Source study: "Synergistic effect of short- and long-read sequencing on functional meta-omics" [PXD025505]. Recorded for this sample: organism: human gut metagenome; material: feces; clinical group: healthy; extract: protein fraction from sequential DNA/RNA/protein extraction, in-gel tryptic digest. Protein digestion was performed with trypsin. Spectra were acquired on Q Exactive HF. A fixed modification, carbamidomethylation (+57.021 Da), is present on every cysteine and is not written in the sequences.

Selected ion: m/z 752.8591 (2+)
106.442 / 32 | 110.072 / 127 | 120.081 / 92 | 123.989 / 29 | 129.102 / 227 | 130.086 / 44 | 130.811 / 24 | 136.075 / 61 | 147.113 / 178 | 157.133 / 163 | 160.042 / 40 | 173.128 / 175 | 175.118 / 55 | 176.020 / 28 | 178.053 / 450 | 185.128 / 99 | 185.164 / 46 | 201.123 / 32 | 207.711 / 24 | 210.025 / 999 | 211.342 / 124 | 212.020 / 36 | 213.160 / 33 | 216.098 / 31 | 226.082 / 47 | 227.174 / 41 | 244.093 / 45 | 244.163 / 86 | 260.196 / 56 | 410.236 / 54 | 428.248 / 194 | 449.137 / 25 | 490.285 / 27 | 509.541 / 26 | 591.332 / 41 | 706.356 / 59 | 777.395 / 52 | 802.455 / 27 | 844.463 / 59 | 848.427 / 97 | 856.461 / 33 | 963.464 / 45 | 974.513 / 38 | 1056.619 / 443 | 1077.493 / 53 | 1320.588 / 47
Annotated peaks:
  147.113 y_1
  260.196 y_2
  490.285 y_4
  591.332 y_5
  706.356 y_6
  777.395 y_7
  848.427 y_8
  963.464 y_9
  1077.493 y_10
  1320.588 y_12
  185.128 b_2
  129.102 y_1-H2O
  130.086 y_1-NH3
  157.133 a_2
Proposed sequence: ALNENDAADTTEIK
Match confidence: near certain
Mods: none | Elemental formula: C61H101N17O27 | Precursor mass error: -1.1 ppm | Intensity explained: 25% | Precursor neutral mass: 1503.704 Da | Order taken from the database: A1-L2, N3-E4, T11-E12